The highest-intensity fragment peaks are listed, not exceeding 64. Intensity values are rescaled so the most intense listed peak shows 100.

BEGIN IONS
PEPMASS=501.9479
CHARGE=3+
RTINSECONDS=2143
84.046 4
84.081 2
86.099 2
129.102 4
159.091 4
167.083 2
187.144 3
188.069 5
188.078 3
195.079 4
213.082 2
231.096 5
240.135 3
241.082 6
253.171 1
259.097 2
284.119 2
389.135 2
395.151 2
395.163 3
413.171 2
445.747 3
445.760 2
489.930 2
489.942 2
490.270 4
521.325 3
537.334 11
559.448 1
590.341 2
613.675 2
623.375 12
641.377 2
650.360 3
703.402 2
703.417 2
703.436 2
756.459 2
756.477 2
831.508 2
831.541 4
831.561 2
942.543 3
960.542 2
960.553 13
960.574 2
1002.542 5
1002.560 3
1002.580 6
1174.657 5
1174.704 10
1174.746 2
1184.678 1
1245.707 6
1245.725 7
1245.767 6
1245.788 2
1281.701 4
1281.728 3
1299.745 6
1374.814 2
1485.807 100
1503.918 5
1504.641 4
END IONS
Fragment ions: y4 590.341, y5 703.417, y6 831.508, y7 960.553, y8²⁺ 537.334, y9 1174.704, y10 1245.725, y10²⁺ 623.375, b2 259.097, b11 1299.745, b11²⁺ 650.360, y7-H2O 942.543, b2-H2O 241.082, b4-H2O 413.171, b11-H2O 1281.728, a2 231.096, K-NH3 immonium 84.081, L/I immonium 86.099, W immonium 159.091
Suggested sequence: EEATIEKIRTKW (prob. 99%)
Modifications: none; Formula: C67H110N18O21; Theoretical neutral mass: 1502.8093 Da; Cleavages seen: 8 of 11; Source protein: Mitochondrial Rho GTPase 2 (RHOT2, Q8IXI1); Residues: 86-97; Taxon: Homo sapiens; Order not shown by the fragments: R9-K11

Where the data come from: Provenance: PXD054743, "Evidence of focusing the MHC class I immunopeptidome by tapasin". Organism of origin: Homo sapiens. Experimental condition: strain: LCL 721.220; material: B-lymphoblast cell line; genotype: HLA-B*44:02 with tapasin; extract: MHC class I immunoaffinity purified peptides, acid eluted; fraction: 7. No digest: the peptides were measured without adding a protease. Which instrument? TripleTOF 5600.